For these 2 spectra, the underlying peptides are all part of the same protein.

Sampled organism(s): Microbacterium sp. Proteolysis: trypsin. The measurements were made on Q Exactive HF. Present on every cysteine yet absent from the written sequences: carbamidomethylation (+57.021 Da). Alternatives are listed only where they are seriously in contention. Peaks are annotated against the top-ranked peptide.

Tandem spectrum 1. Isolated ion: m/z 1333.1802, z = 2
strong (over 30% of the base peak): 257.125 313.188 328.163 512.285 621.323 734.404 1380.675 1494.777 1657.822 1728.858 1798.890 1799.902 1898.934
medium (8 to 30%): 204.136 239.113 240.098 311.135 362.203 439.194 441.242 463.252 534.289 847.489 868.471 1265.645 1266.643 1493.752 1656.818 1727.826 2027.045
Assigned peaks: 204.136 (y2 +GK) | 362.203 (y4 +SA) | 463.252 (y5 +T) | 534.289 (y6 +A) | 621.323 (y7 +S) | 734.404 (y8 +L) | 847.489 (y9 +L) | 1265.645 (y13) | 1380.675 (y14 +D) | 1493.752 (y15 +L) | 1656.818 (y16 +Y) | 1798.890 (y18 +AA) | 313.188 (b3 +LAQ) | 441.242 (b4 +Q) | 512.285 (b5 +A) | 2027.045 (b20-H2O) | 257.125 (internal-QQ) | 328.163 (internal-AQQ) | 1266.643 (y13+i) | 1799.902 (y18+i)
Peptide matches:
1. LAQQAQGAVAAYLDGETMLLSATSAGK (high, 99%)

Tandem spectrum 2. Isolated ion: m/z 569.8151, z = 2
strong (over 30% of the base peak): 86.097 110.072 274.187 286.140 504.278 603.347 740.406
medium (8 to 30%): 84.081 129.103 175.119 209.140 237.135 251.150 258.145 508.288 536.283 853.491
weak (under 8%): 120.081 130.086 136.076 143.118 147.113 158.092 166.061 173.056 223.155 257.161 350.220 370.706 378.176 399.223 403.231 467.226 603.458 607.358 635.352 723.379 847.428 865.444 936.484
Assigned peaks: 175.119 (y1 +R) | 274.187 (y2 +V) | 403.231 (y3 +E) | 504.278 (y4 +T) | 603.347 (y5 +V) | 740.406 (y6 +H) | 370.706 (y6^2) | 853.491 (y7 +L) | 173.056 (b2 +DG) | 286.140 (b3 +L) | 399.223 (b4 +L) | 536.283 (b5 +H) | 635.352 (b6 +V) | 865.444 (b8 +TE) | 158.092 (y1-NH3) | 257.161 (y2-NH3) | 723.379 (y6-NH3) | 847.428 (b8-H2O) | 258.145 (a3) | 508.288 (a5) | 607.358 (a6) | 209.140 (internal-HV-CO) | 223.155 (internal-LH-CO) | 237.135 (internal-HV) | 251.150 (internal-LH) | 350.220 (internal-LHV) | 467.226 (internal-HVTE) | 86.097 (Imm-L/I) | 110.072 (Imm-H)
Peptide matches:
1. DGLLHVTEVR (high, 99%)

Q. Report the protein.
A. Polyribonucleotide nucleotidyltransferase (pnp, A0AAJ5SH08, Microbacterium maritypicum).

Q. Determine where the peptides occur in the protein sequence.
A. LAQQAQGAVAAYLDGETMLLSATSAGK (30-56), DGLLHVTEVR (692-701).

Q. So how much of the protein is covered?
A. 5% coverage, from 37 of 758 residues.